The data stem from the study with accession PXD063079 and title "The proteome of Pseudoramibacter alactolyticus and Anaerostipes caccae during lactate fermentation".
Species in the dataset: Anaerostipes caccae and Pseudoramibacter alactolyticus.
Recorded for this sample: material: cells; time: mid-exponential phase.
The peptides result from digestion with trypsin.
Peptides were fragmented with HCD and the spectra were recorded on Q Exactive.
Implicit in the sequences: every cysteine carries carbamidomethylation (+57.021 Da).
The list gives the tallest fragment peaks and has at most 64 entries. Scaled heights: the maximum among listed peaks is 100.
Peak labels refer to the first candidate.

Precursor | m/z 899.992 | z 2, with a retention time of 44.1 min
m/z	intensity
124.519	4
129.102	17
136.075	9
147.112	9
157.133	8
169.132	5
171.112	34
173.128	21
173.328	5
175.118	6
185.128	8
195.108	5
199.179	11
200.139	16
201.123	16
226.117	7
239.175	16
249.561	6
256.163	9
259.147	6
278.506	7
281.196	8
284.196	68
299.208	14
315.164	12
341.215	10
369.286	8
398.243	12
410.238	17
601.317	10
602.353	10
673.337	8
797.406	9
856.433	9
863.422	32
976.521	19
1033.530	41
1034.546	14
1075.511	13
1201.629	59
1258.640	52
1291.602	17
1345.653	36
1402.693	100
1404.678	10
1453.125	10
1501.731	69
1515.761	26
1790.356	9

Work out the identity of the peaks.
| m/z | ion |
|---|---|
| 147.112 | y1 |
| 602.353 | y6 |
| 863.422 | y8 |
| 976.521 | y9 |
| 1033.530 | y10 |
| 1201.629 | y12 |
| 601.317 | y12++ |
| 1258.640 | y13 |
| 1345.653 | y14 |
| 673.337 | y14++ |
| 1402.693 | y15 |
| 1515.761 | y16 |
| 171.112 | b2 |
| 284.196 | b3 |
| 129.102 | y1-H2O |
| 200.139 | y2-H2O |
| 201.123 | y2-NH3 |
| 157.133 | int(AI-CO) |
| 185.128 | int(AI) |
| 226.117 | int(GPA) |
| 315.164 | int(IGSG) |

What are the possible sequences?
VAIIGSGPAGLTCAAELAK (firm, 99%)

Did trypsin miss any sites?
It has none.

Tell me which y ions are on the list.
y1, y6, y8, y9, y10, y12, y13, y14, y15 and y16.

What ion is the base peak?
At m/z 1402.693 the ion is y15, which denotes the last 15 residues (GSGPAGLTCAAELAK), charge 1+.